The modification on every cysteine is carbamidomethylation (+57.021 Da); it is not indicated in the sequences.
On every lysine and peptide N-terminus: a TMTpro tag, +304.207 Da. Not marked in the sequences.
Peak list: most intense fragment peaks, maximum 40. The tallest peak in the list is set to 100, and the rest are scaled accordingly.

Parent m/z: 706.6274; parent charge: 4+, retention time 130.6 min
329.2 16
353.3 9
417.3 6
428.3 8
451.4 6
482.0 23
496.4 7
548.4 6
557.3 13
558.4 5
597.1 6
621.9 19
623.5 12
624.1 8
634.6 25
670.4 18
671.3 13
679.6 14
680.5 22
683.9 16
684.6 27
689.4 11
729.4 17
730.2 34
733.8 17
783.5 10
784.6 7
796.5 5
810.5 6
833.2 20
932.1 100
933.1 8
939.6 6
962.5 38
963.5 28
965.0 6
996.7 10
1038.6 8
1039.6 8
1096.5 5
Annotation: y3 at 329.2; y4 at 428.3; y5 at 557.3; y6 at 670.4; y7 at 783.5; y13^2 at 683.9; y14^2 at 733.8; b4^2 at 353.3; b5^2 at 417.3; b6 at 962.5; b8^2 at 623.5; b10^2 at 729.4; b15^2 at 965.0; y5 isotope at 558.4; b6 isotope at 963.5
ID: DDVAQEPWLVPGSNDLLLEVGPR (prob. 90%)
Modified residues: only the fixed ones; Calculated monoisotopic mass: 2822.4775 Da; Precursor error: +1.1 ppm; Matched intensity: 35%; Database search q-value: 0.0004; Source protein: Phosphoribosylformylglycinamidine synthase (Pfas, Q5SUR0); Location: 71-93; Species: Mus musculus; Precursor neutral mass: 2822.480 Da; Order taken from the database: D1-A4, P7-W8, P11-D15, G21-R23

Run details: The material is from Mus musculus. Conditions of this sample: material: retina; mixed conditions: nine mouse strains at 4, 12 and 18 months, both sexes, plus pooled carrier channel. Proteins were subjected to digestion with trypsin. Acquisition details: instrument Orbitrap Eclipse, fragmentation CID. Fragment masses are of low resolution, good to about 0.5 m/z.